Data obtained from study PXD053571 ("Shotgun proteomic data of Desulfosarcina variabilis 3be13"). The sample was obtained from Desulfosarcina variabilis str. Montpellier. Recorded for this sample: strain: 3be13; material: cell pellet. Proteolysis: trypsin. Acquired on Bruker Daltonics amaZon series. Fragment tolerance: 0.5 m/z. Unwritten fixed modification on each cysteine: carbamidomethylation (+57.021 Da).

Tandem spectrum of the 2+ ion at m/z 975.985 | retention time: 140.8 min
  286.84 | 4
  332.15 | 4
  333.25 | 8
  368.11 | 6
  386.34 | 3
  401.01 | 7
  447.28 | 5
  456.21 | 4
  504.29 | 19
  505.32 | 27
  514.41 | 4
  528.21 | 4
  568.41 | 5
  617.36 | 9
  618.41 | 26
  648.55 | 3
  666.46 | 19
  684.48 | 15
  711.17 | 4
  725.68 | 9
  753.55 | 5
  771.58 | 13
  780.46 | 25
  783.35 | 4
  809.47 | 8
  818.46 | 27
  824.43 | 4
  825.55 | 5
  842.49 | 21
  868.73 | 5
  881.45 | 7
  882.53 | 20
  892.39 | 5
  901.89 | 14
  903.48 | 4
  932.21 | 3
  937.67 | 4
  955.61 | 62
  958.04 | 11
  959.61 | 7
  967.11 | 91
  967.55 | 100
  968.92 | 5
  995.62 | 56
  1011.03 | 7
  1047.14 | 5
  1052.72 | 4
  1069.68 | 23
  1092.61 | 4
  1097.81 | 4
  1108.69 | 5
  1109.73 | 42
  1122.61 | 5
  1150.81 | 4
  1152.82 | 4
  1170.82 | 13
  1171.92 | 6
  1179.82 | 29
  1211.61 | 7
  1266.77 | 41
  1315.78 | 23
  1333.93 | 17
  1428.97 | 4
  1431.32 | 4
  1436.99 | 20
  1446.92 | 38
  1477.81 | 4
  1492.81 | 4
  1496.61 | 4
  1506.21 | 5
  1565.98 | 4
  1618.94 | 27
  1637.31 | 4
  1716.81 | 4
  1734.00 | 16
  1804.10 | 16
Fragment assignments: 447.28: y4, 504.29: y5, 617.36: y6, 780.46: y7, 881.45: y8, 995.62: y9, 1108.69: y10, 1179.82: y11, 1266.77: y12, 1436.99: y14, 818.46: y16++, 932.21: y19++, 386.34: b5, 514.41: b6, 684.48: b8, 771.58: b9, 842.49: b10, 955.61: b11, 1069.68: b12, 1170.82: b13, 1333.93: b14, 1446.92: b15, 1618.94: b17, 1804.10: b19, 809.47: y16-H2O++, 666.46: b8-H2O, 753.55: b9-H2O, 825.55: b10-NH3, 937.67: b11-H2O, 1052.72: b12-NH3, 1152.82: b13-H2O, 1315.78: b14-H2O, 1428.97: b15-H2O, 1171.92: b13 13C
Peptide: SGAVAQGLSAINTYIGDNAK via the M+1 peak
P(correct): 90%
Modified residues: none
Molecular formula: C83H136N24O30
Calculated monoisotopic mass: 1948.9854 Da
Backbone bonds with an ion: 15 of 19
Observed mass: 1949.955 Da (M+1 peak)
Order not shown by the fragments: G2-V4, G7-L8, N18-A19